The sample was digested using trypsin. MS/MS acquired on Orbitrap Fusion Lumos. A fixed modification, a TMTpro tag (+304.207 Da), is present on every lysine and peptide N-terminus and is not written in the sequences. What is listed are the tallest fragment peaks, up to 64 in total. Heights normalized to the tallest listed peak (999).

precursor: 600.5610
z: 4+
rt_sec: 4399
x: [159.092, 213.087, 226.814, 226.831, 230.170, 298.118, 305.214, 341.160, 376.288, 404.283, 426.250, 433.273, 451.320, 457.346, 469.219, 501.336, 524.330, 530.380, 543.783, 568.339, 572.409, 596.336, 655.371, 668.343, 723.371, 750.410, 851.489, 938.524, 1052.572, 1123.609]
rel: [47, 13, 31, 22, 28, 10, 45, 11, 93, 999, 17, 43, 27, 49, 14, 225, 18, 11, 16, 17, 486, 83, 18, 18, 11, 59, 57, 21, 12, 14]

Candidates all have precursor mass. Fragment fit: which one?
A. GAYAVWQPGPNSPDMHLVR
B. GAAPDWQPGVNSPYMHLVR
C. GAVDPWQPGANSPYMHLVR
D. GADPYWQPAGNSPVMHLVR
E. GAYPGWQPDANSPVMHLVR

Answer: E

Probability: 99%
Peak annotations:
y4: 524.330
y5: 655.371
y7: 851.489
y7^2: 426.250
y8: 938.524
y9: 1052.572
y10: 1123.609
y12^2: 668.343
b2: 433.273
b3: 596.336
b5: 750.410
y13-H2O^2: 723.371
a3: 568.339
imm(W): 159.092
intact tag: 305.214